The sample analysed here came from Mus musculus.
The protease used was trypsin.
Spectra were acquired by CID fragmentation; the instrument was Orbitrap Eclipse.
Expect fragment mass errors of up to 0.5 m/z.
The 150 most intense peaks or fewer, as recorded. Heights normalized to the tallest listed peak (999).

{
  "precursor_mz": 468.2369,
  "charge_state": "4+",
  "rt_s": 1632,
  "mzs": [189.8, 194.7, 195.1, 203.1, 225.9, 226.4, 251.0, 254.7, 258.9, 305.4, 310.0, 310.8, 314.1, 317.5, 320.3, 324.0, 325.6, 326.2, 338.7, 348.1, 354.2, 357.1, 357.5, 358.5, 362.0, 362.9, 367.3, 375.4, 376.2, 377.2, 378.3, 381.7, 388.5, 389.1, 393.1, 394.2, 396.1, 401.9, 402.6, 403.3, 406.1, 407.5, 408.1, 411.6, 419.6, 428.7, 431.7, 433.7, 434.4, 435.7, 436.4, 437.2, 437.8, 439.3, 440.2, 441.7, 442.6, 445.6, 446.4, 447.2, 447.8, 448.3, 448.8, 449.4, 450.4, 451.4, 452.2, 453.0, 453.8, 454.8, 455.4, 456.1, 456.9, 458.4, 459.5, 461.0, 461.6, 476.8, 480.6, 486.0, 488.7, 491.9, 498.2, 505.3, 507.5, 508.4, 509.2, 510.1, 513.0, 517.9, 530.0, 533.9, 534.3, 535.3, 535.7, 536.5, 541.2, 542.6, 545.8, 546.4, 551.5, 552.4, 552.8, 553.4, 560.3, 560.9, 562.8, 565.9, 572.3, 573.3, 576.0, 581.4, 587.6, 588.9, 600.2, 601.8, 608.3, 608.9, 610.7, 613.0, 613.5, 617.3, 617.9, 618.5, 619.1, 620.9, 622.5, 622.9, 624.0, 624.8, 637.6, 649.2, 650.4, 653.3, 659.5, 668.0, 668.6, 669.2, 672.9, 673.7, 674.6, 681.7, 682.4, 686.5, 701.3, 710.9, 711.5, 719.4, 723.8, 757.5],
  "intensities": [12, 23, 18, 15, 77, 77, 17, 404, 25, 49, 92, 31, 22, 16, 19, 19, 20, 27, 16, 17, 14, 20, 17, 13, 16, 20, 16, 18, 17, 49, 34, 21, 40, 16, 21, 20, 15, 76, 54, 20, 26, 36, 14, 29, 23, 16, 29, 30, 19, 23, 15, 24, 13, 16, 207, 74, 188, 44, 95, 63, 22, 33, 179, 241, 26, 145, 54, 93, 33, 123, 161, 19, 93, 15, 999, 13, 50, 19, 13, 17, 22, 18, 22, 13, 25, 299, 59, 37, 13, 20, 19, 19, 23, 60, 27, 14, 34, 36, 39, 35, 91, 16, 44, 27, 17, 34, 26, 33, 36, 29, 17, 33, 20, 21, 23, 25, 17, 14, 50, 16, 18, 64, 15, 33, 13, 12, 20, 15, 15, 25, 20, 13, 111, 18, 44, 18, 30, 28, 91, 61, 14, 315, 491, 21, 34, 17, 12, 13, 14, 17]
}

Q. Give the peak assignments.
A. 451.4 -> y1; 508.4 -> y2; 254.7 -> y2²⁺; 446.4 -> y9³⁺; 535.3 -> b2; 650.4 -> b3; 681.7 -> b9²⁺; 551.5 -> y7-H2O²⁺; 672.9 -> b9-H2O²⁺; 440.2 -> b5²⁺ or y9-H2O³⁺; 452.2 -> y1 iso1; 509.2 -> y2 iso1

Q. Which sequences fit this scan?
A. [+304.2071]-TEDTQHC[+57.0215]GEGK[+304.2071] (good, 95%)

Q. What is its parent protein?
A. Sodium-coupled neutral amino acid transporter 3 (Slc38a3, Q9DCP2), residues 35 to 45.

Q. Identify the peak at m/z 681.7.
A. Assignment for m/z 681.7: b9²⁺, i.e. the first 9 residues (TEDTQHCGE), charge 2+.